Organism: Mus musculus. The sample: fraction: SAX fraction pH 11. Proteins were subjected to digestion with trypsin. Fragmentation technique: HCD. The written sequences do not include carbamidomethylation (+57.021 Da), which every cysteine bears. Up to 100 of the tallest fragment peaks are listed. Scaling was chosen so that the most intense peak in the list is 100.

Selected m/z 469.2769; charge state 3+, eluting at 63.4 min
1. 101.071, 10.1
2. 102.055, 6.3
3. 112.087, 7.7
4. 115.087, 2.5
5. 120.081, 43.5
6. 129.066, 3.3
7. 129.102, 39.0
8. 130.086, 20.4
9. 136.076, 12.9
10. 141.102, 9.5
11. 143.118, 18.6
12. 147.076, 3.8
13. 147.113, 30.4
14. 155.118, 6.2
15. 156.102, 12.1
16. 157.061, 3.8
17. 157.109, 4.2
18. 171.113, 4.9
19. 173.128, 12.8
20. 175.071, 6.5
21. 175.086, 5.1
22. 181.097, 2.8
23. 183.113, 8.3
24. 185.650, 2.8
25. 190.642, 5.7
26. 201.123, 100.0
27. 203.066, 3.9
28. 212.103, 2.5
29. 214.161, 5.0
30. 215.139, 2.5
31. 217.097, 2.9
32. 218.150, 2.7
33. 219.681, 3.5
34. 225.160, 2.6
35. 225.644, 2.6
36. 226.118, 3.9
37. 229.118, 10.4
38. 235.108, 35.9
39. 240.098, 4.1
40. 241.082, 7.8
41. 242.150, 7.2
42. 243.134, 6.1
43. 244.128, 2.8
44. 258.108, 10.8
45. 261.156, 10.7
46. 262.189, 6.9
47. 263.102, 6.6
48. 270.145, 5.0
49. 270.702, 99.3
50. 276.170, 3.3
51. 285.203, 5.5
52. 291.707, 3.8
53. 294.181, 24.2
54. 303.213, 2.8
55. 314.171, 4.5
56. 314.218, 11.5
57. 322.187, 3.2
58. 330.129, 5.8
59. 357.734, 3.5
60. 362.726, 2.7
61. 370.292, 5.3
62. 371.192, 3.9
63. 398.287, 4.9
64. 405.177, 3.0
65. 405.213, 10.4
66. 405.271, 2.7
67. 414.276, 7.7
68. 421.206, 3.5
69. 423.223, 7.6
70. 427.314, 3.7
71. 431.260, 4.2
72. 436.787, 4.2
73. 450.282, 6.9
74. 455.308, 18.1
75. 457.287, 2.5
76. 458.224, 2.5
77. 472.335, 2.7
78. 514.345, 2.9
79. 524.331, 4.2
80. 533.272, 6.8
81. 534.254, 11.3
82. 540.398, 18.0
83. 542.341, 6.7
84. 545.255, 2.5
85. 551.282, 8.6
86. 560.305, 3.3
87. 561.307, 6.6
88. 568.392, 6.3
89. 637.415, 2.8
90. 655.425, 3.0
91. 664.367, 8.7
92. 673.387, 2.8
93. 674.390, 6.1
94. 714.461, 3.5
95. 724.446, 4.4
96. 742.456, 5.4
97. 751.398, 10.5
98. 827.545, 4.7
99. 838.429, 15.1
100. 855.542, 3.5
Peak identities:
mz,ion
147.113,y1
294.181,y2
423.223,y3
551.282,y4
664.367,y5
751.398,y6
838.429,y7
285.203,b2
398.287,b3
455.308,b4
568.392,b5
655.425,b6
742.456,b7
855.542,b8
129.102,y1-H2O
130.086,y1-NH3
276.170,y2-H2O
405.213,y3-H2O
533.272,y4-H2O
534.254,y4-NH3
190.642,b3-H2O++
637.415,b6-H2O
724.446,b7-H2O
362.726,b7-H2O++
370.292,a3
427.314,a4
540.398,a5
714.461,a7
827.545,a8
371.192,LQE internal
405.177,QEF internal
458.224,SLQE internal
101.071,immonium Q
102.055,immonium E
112.087,immonium R-NH3
120.081,immonium F
ID: RKLGISSLQEFK
Assignment confidence: confident
PTMs: none; Calculated monoisotopic mass: 1404.8089 Da; Precursor error: -0.0 ppm; Intensity explained: 39%; Organism: Mus musculus; Neutral mass: 1404.809 Da